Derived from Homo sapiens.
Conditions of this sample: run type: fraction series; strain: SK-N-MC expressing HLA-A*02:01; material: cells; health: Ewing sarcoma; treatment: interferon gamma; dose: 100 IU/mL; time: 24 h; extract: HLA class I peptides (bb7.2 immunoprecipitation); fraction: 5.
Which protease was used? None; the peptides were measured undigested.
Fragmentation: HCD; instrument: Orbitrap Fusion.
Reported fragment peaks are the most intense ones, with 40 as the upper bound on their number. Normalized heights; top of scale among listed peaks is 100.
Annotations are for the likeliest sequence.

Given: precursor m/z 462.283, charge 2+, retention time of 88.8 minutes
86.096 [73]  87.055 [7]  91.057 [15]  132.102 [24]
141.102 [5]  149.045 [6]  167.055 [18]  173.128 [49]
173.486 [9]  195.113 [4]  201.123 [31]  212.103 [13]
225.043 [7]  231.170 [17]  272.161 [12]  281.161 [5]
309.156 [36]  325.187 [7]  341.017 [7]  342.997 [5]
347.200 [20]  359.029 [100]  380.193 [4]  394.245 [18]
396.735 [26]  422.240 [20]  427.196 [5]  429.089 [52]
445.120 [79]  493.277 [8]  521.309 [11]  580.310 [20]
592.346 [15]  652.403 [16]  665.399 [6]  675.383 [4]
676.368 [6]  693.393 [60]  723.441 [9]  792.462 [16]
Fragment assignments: 132.102 = y1 +L, 231.170 = y2 +V, 652.403 = y6, 723.441 = y7 +A, 201.123 = b2 +SL, 272.161 = b3 +A, 580.310 = b6 +PPN, 693.393 = b7 +I, 792.462 = b8 +V, 675.383 = b7-H2O, 676.368 = b7-NH3, 173.128 = a2, 665.399 = a7, 309.156 = internal PPN, 325.187 = internal PNI, 380.193 = internal APPN, 422.240 = internal PPNI, 521.309 = internal PPNIV, 86.096 = immonium L/I, 87.055 = immonium N
Ranking:
* SLAPPNIVL, probability 0.99
Modifications: none | Elemental formula: C43H74N10O12 | Protein: Centromere protein T (CENPT, Q96BT3) | Protein positions: 230-238 | Protein's organism: Homo sapiens | Observed mass: 922.551 Da